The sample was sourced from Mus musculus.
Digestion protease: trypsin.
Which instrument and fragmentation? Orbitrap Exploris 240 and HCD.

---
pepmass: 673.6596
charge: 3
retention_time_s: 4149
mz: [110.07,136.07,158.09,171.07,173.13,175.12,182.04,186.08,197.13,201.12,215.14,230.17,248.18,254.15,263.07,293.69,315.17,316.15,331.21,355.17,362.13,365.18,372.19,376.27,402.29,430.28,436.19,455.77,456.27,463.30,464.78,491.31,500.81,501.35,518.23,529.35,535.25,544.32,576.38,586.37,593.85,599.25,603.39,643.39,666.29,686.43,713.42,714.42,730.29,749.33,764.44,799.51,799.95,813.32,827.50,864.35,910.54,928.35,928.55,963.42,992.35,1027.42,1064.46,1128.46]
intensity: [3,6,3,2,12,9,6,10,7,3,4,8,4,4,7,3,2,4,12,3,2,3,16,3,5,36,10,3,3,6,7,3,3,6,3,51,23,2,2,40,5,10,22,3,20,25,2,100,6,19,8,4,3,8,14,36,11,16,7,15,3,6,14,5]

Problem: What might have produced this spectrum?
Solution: (tmt)-TVVGQITVDM(ox)MYGGM(ox)R [95%]

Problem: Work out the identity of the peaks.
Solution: 175.12: y(1), 436.19: y(4), 599.25: y(5), 730.29: y(6), 992.35: y(8), 331.21: b(1), 430.28: b(2), 529.35: b(3), 586.37: b(4), 714.42: b(5), 827.50: b(6), 928.55: b(7), 158.09: y(1)-17, 315.17: y(3)-64, 372.19: y(4)-64, 535.25: y(5)-64, 666.29: y(6)-64, 813.32: y(7)-64, 928.35: y(8)-64, 1027.42: y(9)-64, 1128.46: y(10)-64, 910.54: b(7)-18, 402.29: a(2), 501.35: a(3), 686.43: a(5), 799.51: a(6), 173.13: int TV-28, 186.08: int GQ, 197.13: int IT-18, 201.12: int TV, 215.14: int IT, 263.07: int DM(ox), 316.15: int TVD, 362.13: int VDM(ox), 136.07: imm(Y), 230.17: whole tag

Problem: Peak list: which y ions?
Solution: y1, y4, y5, y6 and y8.

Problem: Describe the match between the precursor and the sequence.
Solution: By calculation the m/z is 673.6685, which means an error of -13.3 ppm.

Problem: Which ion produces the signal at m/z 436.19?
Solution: m/z: 436.19 | Ion: y(4) | Description: the last 4 residues (GGMR), charge 1+